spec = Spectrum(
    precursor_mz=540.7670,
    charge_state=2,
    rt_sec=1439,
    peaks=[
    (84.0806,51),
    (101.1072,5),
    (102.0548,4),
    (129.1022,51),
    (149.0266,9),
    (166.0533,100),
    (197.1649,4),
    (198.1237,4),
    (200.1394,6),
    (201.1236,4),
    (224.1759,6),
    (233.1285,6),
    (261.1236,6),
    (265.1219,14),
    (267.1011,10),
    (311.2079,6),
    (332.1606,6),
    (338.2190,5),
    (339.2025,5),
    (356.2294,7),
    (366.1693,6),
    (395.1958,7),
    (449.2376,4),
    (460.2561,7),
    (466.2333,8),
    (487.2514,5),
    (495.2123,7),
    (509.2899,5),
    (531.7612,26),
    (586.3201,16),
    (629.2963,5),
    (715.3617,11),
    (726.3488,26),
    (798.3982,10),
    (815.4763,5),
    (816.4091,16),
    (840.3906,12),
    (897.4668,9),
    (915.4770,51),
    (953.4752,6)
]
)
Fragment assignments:
- y1 +M[Oxidation], 166.0533
- y2 +V, 265.1219
- y3 +T, 366.1693
- y4 +E, 495.2123
- b4, 487.2514
- b5 +V, 586.3201
- b6 +E, 715.3617
- b7 +T, 816.4091
- b8 +V, 915.4770
- y2-CH4SO, 201.1236
- b7-H2O, 798.3982
- b8-H2O, 897.4668
- b8-H2O^2, 449.2376
- a1, 101.1072
- precursor-H2O^2, 531.7612
- imm. K-NH3, 84.0806
- imm. E, 102.0548
Best candidate: KQTEVETVM[Oxidation]
Estimated confidence: confident
Modifications: oxidation on M9 | Chemical formula: C44H77N11O18S | Calculated mass: 1079.5169 Da | Share of listed intensity explained: 62% | Protein match: Bystin (BYSL, Q13895) | Organism: Homo sapiens | Measured neutral mass: 1079.519 Da | Residues the ladder does not order: K1-E4
Looks chimeric with: KLNPYAKTM[Oxidation], 2+, precursor 541.29. Ions: y2 267.1011, b3 356.2294, y3 395.1958, y4 466.2333, y5 629.2963, y6 726.3488, b7 815.4763, y7 840.3906, y8 953.4752

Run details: Derived from Homo sapiens. Recorded for this sample: run type: fraction series; strain: SK-N-MC expressing HLA-A*02:01; material: cells; health: Ewing sarcoma; treatment: interferon gamma; dose: 100 IU/mL; time: 24 h; extract: HLA class I peptides (bb7.2 immunoprecipitation); fraction: 3. Enzyme field: none; sample not digested. Instrument: Orbitrap Fusion, HCD.